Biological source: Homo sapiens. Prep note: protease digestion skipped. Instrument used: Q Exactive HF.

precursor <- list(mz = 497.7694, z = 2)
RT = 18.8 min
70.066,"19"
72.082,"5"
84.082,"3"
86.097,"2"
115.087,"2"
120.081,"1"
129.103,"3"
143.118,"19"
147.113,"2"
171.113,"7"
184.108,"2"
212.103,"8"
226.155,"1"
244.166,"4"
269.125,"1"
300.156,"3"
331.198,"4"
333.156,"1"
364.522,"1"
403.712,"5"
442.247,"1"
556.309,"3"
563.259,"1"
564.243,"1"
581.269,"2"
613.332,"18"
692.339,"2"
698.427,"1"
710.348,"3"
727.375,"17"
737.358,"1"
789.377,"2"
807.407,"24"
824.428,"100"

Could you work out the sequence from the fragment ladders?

The precursor's neutral mass is 993.524 Da, given m/z 497.7694 and charge 2+.

The y ions, taken from the C-terminus, build up from water plus a proton (19.018):
y1 147.113: +128.095 = K
y2 244.166: +97.053 = P
y3 331.198: +87.032 = S
y5 556.309: +225.111 = a gap that could be P + Q
y6 613.332: +57.023 = G
y7 727.375: +114.043 = N
y8 824.428: +97.053 = P
From the end of the y ladder to the whole peptide (MH+): 170.10 = a gap that could be A + V, or G + L/I

So far the sequence reads <170.10>PNG<225.111>SPK, with masses in place of the unread parts.

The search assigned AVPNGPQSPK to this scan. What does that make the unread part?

170.10 Da is AV, whose residues add up to 170.106.
225.111 Da is PQ, whose residues add up to 225.111.
Peptide mass: 993.524 Da (calculated).

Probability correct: 99%
Fragment ions: 824.428 y8; 807.407 y8-NH3; 143.118 a2; 70.066 imm(P); 613.332 y6; 727.375 y7; 212.103 internal PN; 171.113 b2; 403.712 y8-H2O²⁺; 72.082 imm(V); 331.198 y3; 244.166 y2; 556.309 y5; 84.082 imm(K-NH3); 129.103 y1-H2O; 710.348 y7-NH3; 147.113 y1; 184.108 internal PN-CO; 581.269 internal PNGPQS; 269.125 internal PNG; 226.155 y2-H2O